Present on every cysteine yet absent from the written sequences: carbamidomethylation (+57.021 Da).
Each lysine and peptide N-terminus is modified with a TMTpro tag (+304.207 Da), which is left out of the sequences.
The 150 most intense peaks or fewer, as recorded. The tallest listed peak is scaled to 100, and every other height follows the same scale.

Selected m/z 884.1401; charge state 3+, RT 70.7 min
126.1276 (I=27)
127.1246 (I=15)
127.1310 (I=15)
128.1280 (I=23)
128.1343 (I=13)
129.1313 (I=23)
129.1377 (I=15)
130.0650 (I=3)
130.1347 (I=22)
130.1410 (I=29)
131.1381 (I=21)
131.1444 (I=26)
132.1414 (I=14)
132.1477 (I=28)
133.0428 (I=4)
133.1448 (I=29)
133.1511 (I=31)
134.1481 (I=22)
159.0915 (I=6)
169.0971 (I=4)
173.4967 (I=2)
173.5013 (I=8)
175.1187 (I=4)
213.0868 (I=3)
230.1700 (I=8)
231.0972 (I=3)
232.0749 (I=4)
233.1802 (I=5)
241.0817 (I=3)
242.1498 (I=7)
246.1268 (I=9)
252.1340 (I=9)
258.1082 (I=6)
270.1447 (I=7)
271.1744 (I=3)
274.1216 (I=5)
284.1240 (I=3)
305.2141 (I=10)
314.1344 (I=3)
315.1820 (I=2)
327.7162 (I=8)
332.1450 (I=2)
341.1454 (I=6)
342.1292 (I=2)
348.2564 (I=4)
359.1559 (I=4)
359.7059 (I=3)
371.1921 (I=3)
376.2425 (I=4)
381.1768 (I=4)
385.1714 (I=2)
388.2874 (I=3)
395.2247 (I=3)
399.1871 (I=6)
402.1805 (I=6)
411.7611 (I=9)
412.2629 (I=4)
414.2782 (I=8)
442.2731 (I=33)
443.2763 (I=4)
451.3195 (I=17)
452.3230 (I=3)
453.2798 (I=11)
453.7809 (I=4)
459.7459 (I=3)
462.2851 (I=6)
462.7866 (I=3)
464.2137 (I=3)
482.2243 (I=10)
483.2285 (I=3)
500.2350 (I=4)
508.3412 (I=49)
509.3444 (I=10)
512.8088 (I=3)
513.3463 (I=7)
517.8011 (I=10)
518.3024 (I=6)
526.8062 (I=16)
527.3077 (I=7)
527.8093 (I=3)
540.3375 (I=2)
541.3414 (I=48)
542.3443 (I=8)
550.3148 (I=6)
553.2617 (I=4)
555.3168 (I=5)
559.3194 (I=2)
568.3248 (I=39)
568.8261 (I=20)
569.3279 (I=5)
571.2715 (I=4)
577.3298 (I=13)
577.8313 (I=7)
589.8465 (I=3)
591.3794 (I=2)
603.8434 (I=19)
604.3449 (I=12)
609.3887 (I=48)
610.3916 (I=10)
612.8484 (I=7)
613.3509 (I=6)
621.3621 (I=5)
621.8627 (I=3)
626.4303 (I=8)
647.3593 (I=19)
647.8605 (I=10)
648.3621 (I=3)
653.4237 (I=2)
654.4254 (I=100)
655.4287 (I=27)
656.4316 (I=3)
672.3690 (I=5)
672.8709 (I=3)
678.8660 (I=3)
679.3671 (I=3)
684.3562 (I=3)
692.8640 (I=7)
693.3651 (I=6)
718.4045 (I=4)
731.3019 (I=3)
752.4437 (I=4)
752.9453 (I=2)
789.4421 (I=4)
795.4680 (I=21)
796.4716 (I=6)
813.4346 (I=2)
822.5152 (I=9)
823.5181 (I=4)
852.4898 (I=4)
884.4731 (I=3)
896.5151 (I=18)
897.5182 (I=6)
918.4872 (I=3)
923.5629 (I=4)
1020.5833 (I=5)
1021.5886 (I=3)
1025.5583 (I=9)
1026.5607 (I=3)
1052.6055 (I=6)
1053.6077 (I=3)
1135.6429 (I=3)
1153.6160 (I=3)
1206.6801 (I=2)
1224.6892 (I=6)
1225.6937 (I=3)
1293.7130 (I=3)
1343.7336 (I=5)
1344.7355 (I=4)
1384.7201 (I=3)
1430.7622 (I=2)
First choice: HVLPATETACLQETWTGK, 0.99
PTMs: only the fixed ones
Calculated monoisotopic mass: 2649.4082 Da
Precursor mass error: -3.7 ppm
Explained intensity: 85%
Source protein: Canopy 4 homolog (Zebrafish) (Cnpy4, B1WC84)
Protein positions: 193-210
Organism: Rattus norvegicus
Residues the ladder does not order: none
Interpreted peaks:
654.4254	b3
508.3412	y2
541.3414	b2
609.3887	y3
568.3248	b8-H2O²⁺
442.2731	b1
133.1511	reporter ion
133.1448	reporter ion
130.1410	reporter ion
132.1477	reporter ion
655.4287	b3 13C
126.1276	reporter ion
131.1444	reporter ion
128.1280	reporter ion
129.1313	reporter ion
134.1481	reporter ion
130.1347	reporter ion
131.1381	reporter ion
795.4680	y4
568.8261	b8-H2O²⁺ 13C
603.8434	b9-H2O²⁺
896.5151	y5
451.3195	y1
526.8062	b7²⁺
127.1310	reporter ion
127.1246	reporter ion
129.1377	reporter ion
132.1414	reporter ion
577.3298	b8²⁺
128.1343	reporter ion
604.3449	b9-H2O²⁺ 13C
453.2798	b6-H2O²⁺
610.3916	y3 13C
517.8011	b7-H2O²⁺
305.2141	tag ion
509.3444	y2 13C
411.7611	b5²⁺
1025.5583	y6
252.1340	PAT-H2O internal
246.1268	CL-CO internal
822.5152	b5
414.2782	a1
327.7162	b3²⁺
626.4303	a3
542.3443	b2 13C
513.3463	a2
270.1447	PAT internal
577.8313	b8²⁺ 13C
692.8640	b10²⁺
612.8484	b9²⁺
527.3077	b7²⁺ 13C
242.1498	LQ internal
159.0915	W immonium
518.3024	b7-H2O²⁺ 13C
1052.6055	b7
796.4716	y4 13C
258.1082	QE internal
693.3651	b10²⁺ 13C
399.1871	PATE internal
402.1805	CLQ internal
1224.6892	b9
897.5182	y5 13C
341.1454	QET-H2O internal
462.2851	b6²⁺
613.3509	b9²⁺ 13C
569.3279	b8-H2O²⁺ 13C2
274.1216	CL internal
133.0428	C(cam) immonium
453.7809	b6-H2O²⁺ 13C
169.0971	PA internal
359.1559	QET internal
443.2763	b1 13C
412.2629	b5²⁺ 13C
500.2350	PATET internal
376.2425	b4²⁺
923.5629	b6
232.0749	AC internal
571.2715	PATETA internal
823.5181	b5 13C
371.1921	LQE internal
452.3230	y1 13C
1225.6937	b9 13C
1384.7201	b10
213.0868	TE-H2O internal
231.0972	TE internal
1053.6077	b7 13C
462.7866	b6²⁺ 13C
1026.5607	y6 13C
527.8093	b7²⁺ 13C2
656.4316	b3 13C2
1135.6429	b8-H2O
314.1344	TET-H2O internal
1153.6160	y7
271.1744	b2²⁺
332.1450	TET internal
813.4346	b12²⁺
1206.6801	b9-H2O
591.3794	y3-H2O

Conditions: The material is from Rattus norvegicus. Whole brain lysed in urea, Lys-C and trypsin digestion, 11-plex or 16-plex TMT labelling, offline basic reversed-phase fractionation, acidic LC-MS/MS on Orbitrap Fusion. Sample details: material: whole brain. The proteins underwent trypsin digestion. The measurements used Orbitrap Fusion as the mass spectrometer and HCD for fragmentation.